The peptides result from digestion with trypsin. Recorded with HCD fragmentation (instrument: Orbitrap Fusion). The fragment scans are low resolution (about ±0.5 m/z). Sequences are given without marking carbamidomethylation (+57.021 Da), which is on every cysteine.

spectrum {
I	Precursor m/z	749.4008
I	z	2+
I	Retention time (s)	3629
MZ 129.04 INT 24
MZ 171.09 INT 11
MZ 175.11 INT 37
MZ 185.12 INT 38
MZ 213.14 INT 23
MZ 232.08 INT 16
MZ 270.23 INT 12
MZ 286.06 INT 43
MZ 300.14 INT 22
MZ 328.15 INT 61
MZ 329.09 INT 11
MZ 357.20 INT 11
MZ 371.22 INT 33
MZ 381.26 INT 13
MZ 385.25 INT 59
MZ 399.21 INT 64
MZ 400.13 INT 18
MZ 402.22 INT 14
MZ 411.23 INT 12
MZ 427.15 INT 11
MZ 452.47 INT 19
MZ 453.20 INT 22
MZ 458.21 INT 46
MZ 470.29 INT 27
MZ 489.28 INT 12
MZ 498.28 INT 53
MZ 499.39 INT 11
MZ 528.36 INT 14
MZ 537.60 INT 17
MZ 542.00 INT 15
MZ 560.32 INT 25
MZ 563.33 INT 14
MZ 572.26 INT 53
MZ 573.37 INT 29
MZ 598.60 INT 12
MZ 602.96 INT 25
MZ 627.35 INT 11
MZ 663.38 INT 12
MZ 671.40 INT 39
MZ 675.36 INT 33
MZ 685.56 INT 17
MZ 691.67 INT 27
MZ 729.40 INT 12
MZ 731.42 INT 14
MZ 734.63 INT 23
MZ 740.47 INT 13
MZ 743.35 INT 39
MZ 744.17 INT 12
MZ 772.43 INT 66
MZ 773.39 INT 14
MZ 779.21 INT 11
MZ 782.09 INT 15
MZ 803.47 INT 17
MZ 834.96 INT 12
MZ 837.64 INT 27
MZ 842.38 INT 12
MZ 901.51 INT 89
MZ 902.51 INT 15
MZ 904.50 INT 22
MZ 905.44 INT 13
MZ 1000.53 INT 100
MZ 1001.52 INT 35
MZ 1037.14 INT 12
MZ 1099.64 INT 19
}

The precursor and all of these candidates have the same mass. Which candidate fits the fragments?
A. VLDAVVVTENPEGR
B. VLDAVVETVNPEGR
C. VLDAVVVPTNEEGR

Option: B; peptide: VLDAVVETVNPEGR.

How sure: 0.99
Interpreted peaks:
  175.11 y1
  185.12 a2
  213.14 b2
  232.08 y2
  300.14 a3
  328.15 b3
  371.22 a4
  381.26 b4-18
  399.21 b4
  400.13 b4 isotope
  458.21 y4
  470.29 a5
  498.28 b5
  499.39 b5 isotope
  572.26 y5
  671.40 y6
  740.47 precursor-18^2+
  772.43 y7
  773.39 y7 isotope
  901.51 y8
  902.51 y8 isotope
  1000.53 y9
  1001.52 y9 isotope
  1099.64 y10